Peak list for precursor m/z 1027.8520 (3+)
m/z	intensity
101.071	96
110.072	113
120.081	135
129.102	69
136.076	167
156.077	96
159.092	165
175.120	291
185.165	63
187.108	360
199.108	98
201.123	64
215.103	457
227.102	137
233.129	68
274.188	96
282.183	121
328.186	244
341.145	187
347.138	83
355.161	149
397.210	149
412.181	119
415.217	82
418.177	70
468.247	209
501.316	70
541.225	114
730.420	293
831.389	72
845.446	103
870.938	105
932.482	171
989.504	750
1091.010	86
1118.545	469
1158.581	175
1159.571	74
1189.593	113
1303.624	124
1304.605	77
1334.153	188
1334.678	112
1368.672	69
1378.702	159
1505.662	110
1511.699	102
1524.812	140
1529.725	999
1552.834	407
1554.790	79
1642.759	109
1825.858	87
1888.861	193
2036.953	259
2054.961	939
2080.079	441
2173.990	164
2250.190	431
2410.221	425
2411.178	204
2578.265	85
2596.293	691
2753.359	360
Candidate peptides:
* DVLSAWC[Carbamidomethyl]GIRPLALPENAEGSDTQNIVR	almost certain
Molecular formula: C132H213N39O44S | Calculated monoisotopic mass: 3080.5349 Da | Precursor mass error: -0.2 ppm | Intensity explained: 66% | Cleavages seen: 19 of 27 | Species: Trypanosoma brucei | Observed mass: 3080.534 Da | Order not shown by the fragments: D1-V2, G8-I9, P11-L14, P15-E16, T23-Q24, N25-I26
Fragment ions:
1529.725	y14
989.504	y9
2596.293	y23
1118.545	y10
215.103	b2
2080.079	y19
2250.190	y21
2410.221	y22
1552.834	b14
187.108	a2
730.420	y6
175.120	y1
328.186	b3
468.247	b5-18
341.145	internal PEN
1158.581	b10
932.482	y8
159.092	imm. W
397.210	b4-18
227.102	internal PE
1303.624	y12
282.183	internal PLA
412.181	internal PENA
541.225	internal PENAE
1189.593	y11
845.446	y7
1511.699	y14-18
199.108	internal PE-28
101.071	imm. Q
274.188	y2
2578.265	y23-18
415.217	b4
501.316	y4
1368.672	y25-18(2+)
201.123	internal LS

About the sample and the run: Species sampled: Trypanosoma brucei. Recorded for this sample: material: cells; time: bloodstream form. enzyme=trypsin. Spectrometer: Q Exactive. Where isotope peaks gave a fragment's charge, it was converted to its singly charged m/z.